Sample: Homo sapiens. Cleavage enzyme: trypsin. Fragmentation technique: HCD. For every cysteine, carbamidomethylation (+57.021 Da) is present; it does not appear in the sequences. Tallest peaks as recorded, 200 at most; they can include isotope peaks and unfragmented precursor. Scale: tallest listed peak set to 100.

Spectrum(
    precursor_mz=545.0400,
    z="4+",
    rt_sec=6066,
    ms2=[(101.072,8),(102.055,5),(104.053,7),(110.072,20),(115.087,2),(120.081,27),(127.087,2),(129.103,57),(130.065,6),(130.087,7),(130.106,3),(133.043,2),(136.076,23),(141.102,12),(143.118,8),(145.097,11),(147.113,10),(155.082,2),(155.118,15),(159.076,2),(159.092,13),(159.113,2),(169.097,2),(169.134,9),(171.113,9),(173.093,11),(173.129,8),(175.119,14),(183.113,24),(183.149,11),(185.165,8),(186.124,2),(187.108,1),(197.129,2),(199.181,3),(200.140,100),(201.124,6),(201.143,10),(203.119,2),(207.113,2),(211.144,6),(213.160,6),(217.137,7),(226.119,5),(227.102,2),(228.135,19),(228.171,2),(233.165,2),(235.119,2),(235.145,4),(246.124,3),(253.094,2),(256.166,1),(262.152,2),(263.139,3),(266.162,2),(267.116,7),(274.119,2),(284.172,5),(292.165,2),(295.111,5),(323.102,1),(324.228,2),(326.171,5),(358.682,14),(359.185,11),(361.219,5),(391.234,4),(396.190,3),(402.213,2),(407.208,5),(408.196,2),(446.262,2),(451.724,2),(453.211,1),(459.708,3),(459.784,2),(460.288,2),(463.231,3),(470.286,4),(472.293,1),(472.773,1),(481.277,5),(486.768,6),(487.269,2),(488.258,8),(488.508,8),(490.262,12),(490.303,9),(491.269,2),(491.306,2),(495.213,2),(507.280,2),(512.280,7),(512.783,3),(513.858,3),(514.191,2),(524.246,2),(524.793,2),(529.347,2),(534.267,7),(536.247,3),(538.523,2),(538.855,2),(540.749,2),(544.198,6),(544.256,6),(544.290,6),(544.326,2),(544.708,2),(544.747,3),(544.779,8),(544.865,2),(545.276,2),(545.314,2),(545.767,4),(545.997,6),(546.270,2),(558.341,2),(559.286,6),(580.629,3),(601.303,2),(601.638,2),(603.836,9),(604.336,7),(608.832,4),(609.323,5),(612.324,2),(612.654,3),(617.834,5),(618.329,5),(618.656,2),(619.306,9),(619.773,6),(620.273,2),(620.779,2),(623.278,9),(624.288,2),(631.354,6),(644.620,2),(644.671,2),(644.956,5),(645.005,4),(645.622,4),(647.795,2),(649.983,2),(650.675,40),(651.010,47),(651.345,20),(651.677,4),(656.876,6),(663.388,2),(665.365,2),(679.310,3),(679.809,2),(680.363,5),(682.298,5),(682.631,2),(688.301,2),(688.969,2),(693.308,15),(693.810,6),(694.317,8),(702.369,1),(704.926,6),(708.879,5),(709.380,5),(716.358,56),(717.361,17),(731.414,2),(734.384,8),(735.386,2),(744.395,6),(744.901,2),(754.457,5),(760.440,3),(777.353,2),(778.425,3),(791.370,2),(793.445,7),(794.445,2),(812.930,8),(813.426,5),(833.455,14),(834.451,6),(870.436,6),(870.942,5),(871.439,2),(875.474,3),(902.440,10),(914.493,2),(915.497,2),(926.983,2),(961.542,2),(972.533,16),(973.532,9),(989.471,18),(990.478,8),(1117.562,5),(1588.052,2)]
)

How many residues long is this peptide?
19 amino acid residues.

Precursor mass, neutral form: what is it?
Applying (m/z − 1.00728) × 4 yields 2176.131 Da.

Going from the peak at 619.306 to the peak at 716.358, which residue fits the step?
A gap of 97.052 fits proline (P), residue mass 97.053.

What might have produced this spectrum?
NLPLDHASLVKSWPEEVSR
Certainty: 99%

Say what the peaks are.
a2 at 200.140, y6 at 716.358, y17+++ isotope at 651.010, y17+++ at 650.675, Imm-H at 110.072, y17+++ 2nd isotope at 651.345, b2 at 228.135, y8 at 989.471, y6 isotope at 717.361, y6++ at 358.682, y1 at 175.119, Imm-W at 159.092, y4 at 490.262, y6++ isotope at 359.185, y7 at 902.440, a2 isotope at 201.143, y5 at 619.306, y8 isotope at 990.478, y14++ at 812.930, y17++++ isotope at 488.508, y17++++ at 488.258, int. PLDHA at 534.267, y13++ at 744.395, y15++ at 870.436, y9++ at 559.286, int. PLD at 326.171, y16+++ at 618.329, y14++ isotope at 813.426, y15++ isotope at 870.942, y9 at 1117.562, y12++ at 708.879, y12++ isotope at 709.380, y3 at 361.219, Imm-E at 102.055, y17+++ 3rd isotope at 651.677, int. PLDH at 463.231, y15+++ at 580.629, y15++ 2nd isotope at 871.439, y13++ isotope at 744.901, y4 isotope at 491.269, int. LPL at 324.228, y7++ at 451.724, y11++ at 665.365, y2 at 262.152, int. KSW at 402.213, y16++ at 926.983